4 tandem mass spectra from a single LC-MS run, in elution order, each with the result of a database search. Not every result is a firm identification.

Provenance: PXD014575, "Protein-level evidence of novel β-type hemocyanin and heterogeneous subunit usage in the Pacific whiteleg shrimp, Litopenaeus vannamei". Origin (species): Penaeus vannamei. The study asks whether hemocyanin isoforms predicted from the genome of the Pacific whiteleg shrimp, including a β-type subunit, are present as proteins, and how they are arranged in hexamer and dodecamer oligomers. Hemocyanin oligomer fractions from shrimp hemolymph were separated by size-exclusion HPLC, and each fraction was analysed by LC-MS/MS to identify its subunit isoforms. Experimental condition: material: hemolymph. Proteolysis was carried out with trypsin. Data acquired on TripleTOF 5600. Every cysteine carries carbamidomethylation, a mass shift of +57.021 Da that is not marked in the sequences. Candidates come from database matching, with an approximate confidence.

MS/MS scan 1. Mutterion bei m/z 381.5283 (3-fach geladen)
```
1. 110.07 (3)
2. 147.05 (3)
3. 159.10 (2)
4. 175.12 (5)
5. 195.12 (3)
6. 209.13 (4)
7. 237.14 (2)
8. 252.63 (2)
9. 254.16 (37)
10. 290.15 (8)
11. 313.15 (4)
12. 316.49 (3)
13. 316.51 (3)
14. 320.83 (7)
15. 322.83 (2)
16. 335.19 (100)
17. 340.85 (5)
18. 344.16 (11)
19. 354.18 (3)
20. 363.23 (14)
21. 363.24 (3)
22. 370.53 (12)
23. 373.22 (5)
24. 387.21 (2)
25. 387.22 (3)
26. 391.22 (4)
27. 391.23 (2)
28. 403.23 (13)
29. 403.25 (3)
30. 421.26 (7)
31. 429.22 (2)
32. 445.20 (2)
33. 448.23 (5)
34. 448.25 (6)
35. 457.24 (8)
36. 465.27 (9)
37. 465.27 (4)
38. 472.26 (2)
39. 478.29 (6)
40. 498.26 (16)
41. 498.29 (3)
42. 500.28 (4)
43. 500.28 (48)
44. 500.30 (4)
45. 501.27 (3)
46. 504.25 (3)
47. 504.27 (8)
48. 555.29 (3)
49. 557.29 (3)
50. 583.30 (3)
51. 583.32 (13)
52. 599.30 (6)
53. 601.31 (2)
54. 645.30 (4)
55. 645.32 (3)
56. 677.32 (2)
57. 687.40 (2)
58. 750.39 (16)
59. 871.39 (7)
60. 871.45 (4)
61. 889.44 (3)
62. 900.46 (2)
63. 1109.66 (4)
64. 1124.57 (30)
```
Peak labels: none made
Best hit: none found

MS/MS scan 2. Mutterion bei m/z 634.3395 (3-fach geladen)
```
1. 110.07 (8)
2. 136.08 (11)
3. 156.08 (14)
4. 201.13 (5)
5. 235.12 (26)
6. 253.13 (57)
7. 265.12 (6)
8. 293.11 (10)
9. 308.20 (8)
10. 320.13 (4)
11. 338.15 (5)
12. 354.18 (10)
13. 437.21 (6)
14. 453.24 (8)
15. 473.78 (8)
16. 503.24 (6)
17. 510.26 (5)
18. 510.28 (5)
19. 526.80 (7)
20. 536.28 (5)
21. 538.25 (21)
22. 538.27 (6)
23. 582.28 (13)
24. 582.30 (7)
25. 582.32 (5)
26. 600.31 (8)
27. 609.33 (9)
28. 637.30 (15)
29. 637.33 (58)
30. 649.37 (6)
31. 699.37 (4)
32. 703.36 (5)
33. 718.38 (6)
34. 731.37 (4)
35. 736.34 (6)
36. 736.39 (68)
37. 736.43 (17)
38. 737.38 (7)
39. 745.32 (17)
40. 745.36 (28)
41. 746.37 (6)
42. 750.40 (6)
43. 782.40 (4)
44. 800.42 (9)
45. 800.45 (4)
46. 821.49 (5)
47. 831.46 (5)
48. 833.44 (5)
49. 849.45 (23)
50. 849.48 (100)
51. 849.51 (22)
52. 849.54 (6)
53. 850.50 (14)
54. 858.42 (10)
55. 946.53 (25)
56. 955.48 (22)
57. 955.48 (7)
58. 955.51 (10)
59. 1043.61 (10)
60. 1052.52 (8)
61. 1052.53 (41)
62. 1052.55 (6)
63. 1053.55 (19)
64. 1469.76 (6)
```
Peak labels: none made
Best hit: unknown

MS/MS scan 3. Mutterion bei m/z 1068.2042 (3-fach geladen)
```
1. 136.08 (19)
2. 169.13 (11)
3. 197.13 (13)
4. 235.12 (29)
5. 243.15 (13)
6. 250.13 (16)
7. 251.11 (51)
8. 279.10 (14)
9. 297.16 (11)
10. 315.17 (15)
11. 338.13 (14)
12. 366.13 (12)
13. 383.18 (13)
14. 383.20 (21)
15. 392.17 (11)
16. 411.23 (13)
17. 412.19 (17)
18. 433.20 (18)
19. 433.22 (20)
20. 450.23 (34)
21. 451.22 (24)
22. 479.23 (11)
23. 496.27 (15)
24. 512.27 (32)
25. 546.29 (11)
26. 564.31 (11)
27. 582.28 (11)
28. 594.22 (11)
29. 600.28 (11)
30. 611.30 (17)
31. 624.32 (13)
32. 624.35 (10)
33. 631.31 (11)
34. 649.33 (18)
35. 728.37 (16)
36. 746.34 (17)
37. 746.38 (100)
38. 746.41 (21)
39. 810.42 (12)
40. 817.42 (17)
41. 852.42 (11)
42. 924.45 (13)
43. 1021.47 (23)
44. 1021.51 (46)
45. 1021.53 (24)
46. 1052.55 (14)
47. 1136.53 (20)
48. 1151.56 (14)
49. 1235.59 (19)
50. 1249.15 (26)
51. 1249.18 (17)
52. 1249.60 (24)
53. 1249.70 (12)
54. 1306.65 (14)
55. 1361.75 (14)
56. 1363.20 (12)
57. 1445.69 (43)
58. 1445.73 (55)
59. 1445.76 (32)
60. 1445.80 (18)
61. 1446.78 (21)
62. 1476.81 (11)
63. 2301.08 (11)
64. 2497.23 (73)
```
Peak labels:
136.08: immonium Y
297.16: b3-H2O
315.17: b3
383.20: int PVGE
411.23: y3
496.27: int PVGEL
512.27: y4
600.28: int PHTTY
631.31: y5-H2O
649.33: y5
728.37: y6-H2O
746.38: y6
817.42: y7
1021.51: y9
1136.53: y10
1235.59: y11
1249.15: y22++
1306.65: y23++
1363.20: y24++
1445.76: y13
1446.78: y13 isotope
2301.08: y20
2497.23: y22
Best hit: LSNYLDPVGELQWNKPIVDGFAPHTTYK (prob. 0.99)
Chemical formula: C149H220N36O43 | Backbone bonds with an ion: 14 of 27

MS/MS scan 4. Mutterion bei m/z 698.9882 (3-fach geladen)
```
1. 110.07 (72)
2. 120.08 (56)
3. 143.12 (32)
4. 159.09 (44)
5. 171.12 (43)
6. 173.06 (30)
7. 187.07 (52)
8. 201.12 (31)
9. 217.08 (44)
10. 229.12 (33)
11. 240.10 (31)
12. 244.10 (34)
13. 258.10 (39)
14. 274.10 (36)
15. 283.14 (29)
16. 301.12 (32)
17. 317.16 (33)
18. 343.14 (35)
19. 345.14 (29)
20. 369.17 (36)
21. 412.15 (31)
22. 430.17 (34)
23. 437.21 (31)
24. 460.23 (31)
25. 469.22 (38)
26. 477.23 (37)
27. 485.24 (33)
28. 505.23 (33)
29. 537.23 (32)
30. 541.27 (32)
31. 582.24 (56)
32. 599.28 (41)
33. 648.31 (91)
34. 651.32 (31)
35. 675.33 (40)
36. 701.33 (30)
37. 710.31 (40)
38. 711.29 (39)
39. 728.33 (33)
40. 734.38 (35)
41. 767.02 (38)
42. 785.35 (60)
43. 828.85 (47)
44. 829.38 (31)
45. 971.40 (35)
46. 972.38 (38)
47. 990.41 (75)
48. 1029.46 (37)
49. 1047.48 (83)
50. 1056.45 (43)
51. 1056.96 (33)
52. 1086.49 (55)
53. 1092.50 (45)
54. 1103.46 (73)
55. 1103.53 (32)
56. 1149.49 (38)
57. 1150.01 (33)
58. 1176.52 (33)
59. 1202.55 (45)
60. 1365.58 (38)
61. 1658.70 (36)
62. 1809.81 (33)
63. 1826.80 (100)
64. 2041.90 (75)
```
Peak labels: none made
Best hit: unknown